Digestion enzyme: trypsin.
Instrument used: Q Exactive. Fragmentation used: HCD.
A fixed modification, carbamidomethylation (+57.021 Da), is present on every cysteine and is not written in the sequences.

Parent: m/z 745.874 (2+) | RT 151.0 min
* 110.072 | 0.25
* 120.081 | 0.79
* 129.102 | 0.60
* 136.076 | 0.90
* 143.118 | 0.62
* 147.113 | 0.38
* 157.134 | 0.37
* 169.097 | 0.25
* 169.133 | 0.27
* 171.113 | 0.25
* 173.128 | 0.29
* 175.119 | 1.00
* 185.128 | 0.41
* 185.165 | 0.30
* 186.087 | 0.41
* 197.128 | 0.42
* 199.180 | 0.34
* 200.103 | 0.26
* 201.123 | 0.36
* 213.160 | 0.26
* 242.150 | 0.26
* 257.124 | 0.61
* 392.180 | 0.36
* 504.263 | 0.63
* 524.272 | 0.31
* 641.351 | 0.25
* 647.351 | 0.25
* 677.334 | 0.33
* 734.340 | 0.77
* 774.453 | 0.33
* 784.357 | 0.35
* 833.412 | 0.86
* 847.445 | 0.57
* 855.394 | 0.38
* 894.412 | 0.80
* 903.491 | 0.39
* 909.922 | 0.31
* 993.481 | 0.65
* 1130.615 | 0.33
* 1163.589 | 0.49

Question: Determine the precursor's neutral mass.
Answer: Result 1489.733 Da; calc: (m/z − 1.00728) × 2.

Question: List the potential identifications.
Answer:
* GQAAGLVFQDPMTR	99%

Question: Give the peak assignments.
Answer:
- imm(F), 120.081
- y1, 175.119
- b2, 186.087
- int AAG, 200.103
- int AGL, 242.150
- b3, 257.124
- y4, 504.263
- y7, 894.412
- y8, 993.481
- y10, 1163.589

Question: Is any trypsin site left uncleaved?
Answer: There are none.

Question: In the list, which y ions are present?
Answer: y1, y4, y7, y8 and y10.